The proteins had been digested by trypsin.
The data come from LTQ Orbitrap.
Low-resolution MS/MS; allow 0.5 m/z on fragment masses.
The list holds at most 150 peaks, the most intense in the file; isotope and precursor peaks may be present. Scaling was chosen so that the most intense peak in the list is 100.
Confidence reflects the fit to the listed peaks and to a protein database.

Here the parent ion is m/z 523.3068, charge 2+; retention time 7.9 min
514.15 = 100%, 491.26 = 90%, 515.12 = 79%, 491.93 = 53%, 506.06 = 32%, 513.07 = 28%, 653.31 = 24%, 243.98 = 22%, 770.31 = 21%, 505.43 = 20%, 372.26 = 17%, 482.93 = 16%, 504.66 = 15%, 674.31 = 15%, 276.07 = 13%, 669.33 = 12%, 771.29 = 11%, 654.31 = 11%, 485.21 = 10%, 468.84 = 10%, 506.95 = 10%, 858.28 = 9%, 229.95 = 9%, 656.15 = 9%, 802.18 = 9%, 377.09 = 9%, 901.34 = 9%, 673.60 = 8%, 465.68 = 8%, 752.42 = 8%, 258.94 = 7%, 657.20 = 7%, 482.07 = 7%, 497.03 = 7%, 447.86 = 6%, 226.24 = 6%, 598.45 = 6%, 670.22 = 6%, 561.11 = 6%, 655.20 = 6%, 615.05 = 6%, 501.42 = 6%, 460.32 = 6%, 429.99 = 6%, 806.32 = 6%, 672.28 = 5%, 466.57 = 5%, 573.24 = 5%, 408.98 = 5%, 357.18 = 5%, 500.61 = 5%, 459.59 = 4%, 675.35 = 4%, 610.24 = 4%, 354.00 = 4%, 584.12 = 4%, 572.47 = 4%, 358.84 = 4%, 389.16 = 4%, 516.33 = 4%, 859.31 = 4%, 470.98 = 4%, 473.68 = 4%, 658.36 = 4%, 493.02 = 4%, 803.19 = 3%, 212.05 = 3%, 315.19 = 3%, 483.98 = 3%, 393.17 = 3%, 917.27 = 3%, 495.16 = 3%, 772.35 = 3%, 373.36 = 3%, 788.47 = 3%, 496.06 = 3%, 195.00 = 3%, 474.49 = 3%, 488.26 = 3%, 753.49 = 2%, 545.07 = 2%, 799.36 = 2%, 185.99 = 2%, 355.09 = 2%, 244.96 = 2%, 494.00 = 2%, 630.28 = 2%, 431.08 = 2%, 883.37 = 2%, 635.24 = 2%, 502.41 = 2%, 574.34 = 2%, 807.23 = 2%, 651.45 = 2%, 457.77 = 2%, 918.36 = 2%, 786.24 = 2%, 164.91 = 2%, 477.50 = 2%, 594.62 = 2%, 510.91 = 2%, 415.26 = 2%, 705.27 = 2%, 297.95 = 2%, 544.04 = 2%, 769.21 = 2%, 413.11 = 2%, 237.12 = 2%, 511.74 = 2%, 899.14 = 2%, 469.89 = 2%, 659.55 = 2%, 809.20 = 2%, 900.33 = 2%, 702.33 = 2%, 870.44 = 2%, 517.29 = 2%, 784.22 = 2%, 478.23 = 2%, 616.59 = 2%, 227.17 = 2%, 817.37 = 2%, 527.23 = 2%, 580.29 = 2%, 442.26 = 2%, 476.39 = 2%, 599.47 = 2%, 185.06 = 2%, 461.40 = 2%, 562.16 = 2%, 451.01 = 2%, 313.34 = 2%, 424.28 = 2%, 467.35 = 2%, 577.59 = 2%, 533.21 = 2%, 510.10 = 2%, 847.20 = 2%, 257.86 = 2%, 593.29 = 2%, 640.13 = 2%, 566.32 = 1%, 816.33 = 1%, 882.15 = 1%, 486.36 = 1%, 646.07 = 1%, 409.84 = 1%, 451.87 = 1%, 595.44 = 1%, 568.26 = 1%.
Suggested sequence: M[Oxidation]QTALLKPK
Chance of being right: 0.99
Calculated mass: 1044.6002 Da | Mass error: -1.1 ppm | Explained intensity: 28% | Cleavages seen: 5 of 8 | Measured neutral mass: 1044.599 Da | Order taken from the database: M1-Q2, A4-L5, P8-K9
Fragment matches:
- y2, 243.98
- b2-NH3, 258.94
- b2, 276.07
- y3, 372.26
- y3 isotope, 373.36
- b3, 377.09
- y4, 485.21
- y4 isotope, 486.36
- precursor-H2O++, 514.15
- b5, 561.11
- b5 isotope, 562.16
- b6-H2O, 656.15
- y6, 669.33
- y6 isotope, 670.22
- b6, 674.31
- b6 isotope, 675.35
- y7-H2O, 752.42
- y7-H2O isotope, 753.49
- y7, 770.31
- y7 isotope, 771.29
- b7, 802.18
- b7 isotope, 803.19